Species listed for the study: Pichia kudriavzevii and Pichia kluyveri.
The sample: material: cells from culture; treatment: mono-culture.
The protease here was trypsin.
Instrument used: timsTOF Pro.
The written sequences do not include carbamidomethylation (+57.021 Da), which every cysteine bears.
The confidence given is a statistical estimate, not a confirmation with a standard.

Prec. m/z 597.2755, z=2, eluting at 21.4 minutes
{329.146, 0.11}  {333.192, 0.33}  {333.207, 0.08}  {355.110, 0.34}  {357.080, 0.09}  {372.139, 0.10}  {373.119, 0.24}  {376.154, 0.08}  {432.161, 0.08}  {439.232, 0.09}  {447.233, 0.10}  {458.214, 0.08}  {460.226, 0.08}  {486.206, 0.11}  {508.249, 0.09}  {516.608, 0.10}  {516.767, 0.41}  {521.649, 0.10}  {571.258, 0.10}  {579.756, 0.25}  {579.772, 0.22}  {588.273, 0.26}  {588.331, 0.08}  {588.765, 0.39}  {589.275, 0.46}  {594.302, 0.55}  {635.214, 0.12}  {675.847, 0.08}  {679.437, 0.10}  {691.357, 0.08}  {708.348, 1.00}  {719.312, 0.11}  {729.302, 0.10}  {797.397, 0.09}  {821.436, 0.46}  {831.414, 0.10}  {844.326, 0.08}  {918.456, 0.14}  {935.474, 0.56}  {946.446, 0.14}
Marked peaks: 333.19 is y2; 447.23 is y3; 594.30 is y4; 708.35 is y5; 821.44 is y6; 373.12 is b3; 486.21 is b4; 460.23 is y7-NH3^2; 355.11 is b3-H2O; 729.30 is b6-H2O; 844.33 is b7-NH3; 588.27 is precursor-H2O^2; 588.77 is precursor-NH3^2
Hits:
#1 CPN(deam)LNFNWK 0.40
#2 CPNLNFNWK via the M+1 peak 0.15
#3 something unlisted 0.45
The 1 Da shift has two readings: isotope or deamidation.
Neutral mass: 1192.536 Da